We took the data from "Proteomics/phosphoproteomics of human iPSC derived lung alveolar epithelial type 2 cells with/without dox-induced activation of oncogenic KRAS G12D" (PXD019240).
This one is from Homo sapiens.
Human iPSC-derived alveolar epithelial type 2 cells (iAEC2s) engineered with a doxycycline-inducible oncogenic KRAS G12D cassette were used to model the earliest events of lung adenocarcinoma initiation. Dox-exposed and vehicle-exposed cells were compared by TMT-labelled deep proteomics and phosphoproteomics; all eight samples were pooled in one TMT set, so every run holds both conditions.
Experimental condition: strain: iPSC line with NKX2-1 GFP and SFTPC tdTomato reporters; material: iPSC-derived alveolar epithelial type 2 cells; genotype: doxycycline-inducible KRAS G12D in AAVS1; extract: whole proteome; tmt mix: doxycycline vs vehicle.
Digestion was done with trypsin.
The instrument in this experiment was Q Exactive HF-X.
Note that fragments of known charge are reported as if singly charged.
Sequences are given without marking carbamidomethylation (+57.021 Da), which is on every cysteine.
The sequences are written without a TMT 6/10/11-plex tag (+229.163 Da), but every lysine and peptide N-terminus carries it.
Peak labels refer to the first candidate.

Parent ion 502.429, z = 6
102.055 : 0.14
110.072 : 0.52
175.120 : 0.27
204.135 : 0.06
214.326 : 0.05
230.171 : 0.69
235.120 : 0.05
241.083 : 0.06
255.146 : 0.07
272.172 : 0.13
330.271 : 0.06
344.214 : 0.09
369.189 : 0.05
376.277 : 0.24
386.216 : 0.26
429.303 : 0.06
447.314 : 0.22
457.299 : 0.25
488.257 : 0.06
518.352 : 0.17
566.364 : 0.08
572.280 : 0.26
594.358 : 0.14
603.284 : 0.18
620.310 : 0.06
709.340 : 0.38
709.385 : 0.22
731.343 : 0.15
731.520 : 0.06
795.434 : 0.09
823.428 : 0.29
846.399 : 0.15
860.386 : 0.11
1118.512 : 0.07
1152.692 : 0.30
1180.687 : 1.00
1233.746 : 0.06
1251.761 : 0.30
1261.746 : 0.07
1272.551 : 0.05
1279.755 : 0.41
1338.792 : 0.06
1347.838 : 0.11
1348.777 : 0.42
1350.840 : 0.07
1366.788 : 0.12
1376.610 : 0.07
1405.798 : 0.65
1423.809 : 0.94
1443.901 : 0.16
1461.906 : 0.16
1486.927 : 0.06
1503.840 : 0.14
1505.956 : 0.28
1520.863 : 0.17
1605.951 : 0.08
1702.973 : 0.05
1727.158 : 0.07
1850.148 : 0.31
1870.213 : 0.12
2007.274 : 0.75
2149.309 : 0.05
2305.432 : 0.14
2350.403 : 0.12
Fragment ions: {"175.12": "y1 +R", "272.17": "y2 +P", "386.22": "y3 +N", "572.28": "y5 +AD", "709.34": "y6 +H", "846.40": "y7 +H", "1118.51": "y10 +SAN", "1376.61": "y13 +SGN", "344.21": "b1 +N", "457.30": "b2 +I", "594.36": "b3 +H", "709.39": "b4 +D", "823.43": "b5 +N", "1180.69": "b6 +K", "1279.76": "b7 +V", "1366.79": "b8 +S", "1423.81": "b9 +G", "1520.86": "b10 +P", "255.15": "y2-NH3", "369.19": "y3-NH3", "1272.55": "y12-NH3", "1261.75": "b7-H2O", "1348.78": "b8-H2O", "1405.80": "b9-H2O", "1503.84": "b10-NH3", "1702.97": "b12-H2O", "429.30": "a2", "566.36": "a3", "795.43": "a5", "1152.69": "a6", "1251.76": "a7", "1338.79": "a8", "110.07": "immonium H", "230.17": "whole tag"}
Ranking: {"NIHDNKVSGPLSGNSANHHADNPR": "very high, 99%"}
Elemental formula: C120[13C]8H203N41[15N]2O41; Explained intensity: 68%; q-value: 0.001; Source protein: Nipped-B-like protein (NIPBL, Q6KC79); Location: 217-240; Neutral mass: 3008.530 Da